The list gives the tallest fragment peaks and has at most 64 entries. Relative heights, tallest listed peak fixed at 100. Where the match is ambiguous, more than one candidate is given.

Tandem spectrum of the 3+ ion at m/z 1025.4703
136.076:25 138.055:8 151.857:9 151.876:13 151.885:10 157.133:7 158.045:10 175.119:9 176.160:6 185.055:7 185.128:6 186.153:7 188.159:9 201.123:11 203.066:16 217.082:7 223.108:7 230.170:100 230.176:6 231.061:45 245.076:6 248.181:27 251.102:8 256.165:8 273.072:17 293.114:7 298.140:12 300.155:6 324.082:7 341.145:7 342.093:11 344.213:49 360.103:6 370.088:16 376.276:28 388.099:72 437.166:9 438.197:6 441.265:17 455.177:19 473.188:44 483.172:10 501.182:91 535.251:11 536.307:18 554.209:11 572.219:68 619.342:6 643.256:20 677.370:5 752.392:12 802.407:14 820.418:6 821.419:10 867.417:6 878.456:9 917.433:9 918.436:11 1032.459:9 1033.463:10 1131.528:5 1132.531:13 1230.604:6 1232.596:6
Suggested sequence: [TMT6plex]-NPPPQDYESDDESYEVLDLTEYAR - probable
Mods: a TMT 6/10/11-plex tag on the N-terminus; Chemical formula: C131[13C]4H197N30[15N]O51; Calculated monoisotopic mass: 3073.3879 Da; Mass error: +0.4 ppm; Backbone bonds with an ion: 6 of 23; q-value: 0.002; Species: Rattus norvegicus; Order not shown by the fragments: P3-D6, Y7-L17, L19-A23
Labelled peaks: whole tag (230.170), b1 (344.213), imm Y (136.076), b2 (441.265), y6 (752.392), b6 (878.456), y1 (175.119), y7 (867.417)

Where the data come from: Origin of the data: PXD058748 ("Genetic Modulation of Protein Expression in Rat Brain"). Species: Rattus norvegicus. Enzyme used for proteolysis: trypsin. MS2 spectra: HCD, acquired on Orbitrap Fusion.